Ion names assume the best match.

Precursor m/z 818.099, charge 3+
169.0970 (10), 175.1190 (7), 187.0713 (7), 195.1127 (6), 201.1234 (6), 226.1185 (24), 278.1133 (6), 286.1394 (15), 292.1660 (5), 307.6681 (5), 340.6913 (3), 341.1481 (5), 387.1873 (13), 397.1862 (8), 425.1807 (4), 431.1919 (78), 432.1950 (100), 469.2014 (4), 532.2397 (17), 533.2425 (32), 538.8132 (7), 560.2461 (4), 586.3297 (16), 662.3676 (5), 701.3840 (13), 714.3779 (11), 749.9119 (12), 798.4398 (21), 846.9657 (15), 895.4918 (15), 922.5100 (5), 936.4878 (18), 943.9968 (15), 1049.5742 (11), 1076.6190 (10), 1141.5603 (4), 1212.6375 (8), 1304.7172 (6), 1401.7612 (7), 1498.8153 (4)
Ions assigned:
  175.1190 y1
  226.1185 internal GAP
  292.1660 internal PPP
  341.1481 b4
  469.2014 b5
  538.8132 y9²⁺
  701.3840 y12²⁺
  749.9119 y13²⁺
  798.4398 y14²⁺
  846.9657 y15²⁺
  895.4918 y16²⁺
  1076.6190 y9
  1304.7172 y11
  1401.7612 y12
  1498.8153 y13
Candidates: {"DGAPQPPPPPPPPMPLQLEAHLR": "90%"}
PTMs: none
Monoisotopic mass: 2451.2733 Da
Intensity explained: 28%
Cleavages seen: 10 of 22
Protein match: Proline-rich protein 12 (Prr12, E9PYL2)
Protein's organism: Mus musculus
Precursor neutral mass: 2451.275 Da

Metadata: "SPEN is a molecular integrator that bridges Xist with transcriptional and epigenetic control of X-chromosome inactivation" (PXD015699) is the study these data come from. The sample was sourced from Mus musculus. Experimental condition: material: nuclear extract; extract: GFP-trap immunoprecipitate. Digestion of the proteins employed trypsin. Tandem mass spectra were obtained on Q Exactive HF-X by means of HCD fragmentation.